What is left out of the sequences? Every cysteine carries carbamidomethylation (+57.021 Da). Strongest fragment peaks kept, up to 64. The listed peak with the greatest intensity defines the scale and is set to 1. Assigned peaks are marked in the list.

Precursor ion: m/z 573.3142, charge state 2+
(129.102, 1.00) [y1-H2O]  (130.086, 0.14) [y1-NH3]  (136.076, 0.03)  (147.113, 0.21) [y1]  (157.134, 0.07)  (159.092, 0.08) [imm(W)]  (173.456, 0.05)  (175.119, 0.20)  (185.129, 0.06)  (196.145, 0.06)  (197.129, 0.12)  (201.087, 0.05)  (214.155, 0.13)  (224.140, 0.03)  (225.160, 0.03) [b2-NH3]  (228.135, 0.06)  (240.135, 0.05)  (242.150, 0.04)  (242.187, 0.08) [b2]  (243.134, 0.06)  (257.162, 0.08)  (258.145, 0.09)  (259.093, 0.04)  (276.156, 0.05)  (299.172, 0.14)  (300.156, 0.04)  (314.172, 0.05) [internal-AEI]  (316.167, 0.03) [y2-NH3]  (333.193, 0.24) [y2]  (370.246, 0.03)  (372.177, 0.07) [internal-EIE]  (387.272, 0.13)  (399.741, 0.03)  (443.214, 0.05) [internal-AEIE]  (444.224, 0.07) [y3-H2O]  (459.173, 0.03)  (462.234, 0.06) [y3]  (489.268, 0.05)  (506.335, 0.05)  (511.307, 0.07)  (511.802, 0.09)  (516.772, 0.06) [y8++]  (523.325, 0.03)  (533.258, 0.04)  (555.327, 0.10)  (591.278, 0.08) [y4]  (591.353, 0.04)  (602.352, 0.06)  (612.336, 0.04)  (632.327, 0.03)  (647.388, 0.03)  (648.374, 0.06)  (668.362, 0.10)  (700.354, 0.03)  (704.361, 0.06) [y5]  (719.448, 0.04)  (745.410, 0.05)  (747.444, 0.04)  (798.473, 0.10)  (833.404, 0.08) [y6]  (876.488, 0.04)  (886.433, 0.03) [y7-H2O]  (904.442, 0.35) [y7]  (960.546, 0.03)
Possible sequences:
1) LKAEIEEWK (firm)
Formula: C53H84N12O16; Backbone bonds with an ion: 8 of 8; Taxon: Fusobacterium nucleatum; Measured neutral mass: 1144.614 Da; Residues whose order the peaks leave open: none

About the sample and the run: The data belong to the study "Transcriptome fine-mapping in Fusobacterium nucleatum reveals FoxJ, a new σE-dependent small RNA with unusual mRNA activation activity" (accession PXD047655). Sample source (organism): Fusobacterium nucleatum subsp. nucleatum ATCC 23726. Recorded for this sample: strain: ATCC 23726; material: cells; genome: NZ_CP028109.1. The peptides come from proteins digested with trypsin. Spectra were acquired by HCD fragmentation; the instrument was Orbitrap Fusion.